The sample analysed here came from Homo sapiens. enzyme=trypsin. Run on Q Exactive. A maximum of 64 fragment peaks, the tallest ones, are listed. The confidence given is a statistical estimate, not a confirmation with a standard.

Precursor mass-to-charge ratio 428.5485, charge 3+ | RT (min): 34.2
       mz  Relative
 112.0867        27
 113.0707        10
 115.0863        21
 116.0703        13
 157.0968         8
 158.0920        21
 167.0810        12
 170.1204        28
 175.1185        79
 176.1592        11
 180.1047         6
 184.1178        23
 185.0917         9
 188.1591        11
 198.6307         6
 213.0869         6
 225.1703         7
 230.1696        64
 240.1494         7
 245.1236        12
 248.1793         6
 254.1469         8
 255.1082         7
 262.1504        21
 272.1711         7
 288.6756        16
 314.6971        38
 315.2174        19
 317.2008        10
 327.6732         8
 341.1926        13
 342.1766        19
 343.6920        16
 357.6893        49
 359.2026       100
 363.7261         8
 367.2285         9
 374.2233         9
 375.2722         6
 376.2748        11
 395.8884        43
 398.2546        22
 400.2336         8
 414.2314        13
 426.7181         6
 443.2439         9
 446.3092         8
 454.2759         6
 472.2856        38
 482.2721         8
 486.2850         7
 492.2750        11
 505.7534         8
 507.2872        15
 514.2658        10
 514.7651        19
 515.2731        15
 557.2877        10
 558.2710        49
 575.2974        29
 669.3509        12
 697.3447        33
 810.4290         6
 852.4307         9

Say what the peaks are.
y1 at 175.12, y2 at 262.15, y3 at 359.20, y3²⁺ at 180.10, y4 at 472.29, y5²⁺ at 314.70, b1 at 317.20, b2 at 374.22, y1-NH3 at 158.09, y2-NH3 at 245.12, y3-H2O at 341.19, y3-NH3 at 342.18, y4-H2O at 454.28, b3-H3PO4 at 443.24, b4-H3PO4 at 558.27, b5-H3PO4²⁺ at 357.69, b6-H3PO4²⁺ at 414.23, precursor-H3PO4³⁺ at 395.89, internal PS-CO at 157.10, internal PS-H2O at 167.08, internal PS at 185.09, internal DRLP at 482.27, immonium R-NH3 at 112.09, whole tag at 230.17

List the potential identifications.
(+229.16)-SGS(+79.97)DRLPSR
Estimated confidence: firm

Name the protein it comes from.
Protein FAM83H (FAM83H, Q6ZRV2), residues 826 to 834.

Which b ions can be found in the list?
b1 and b2.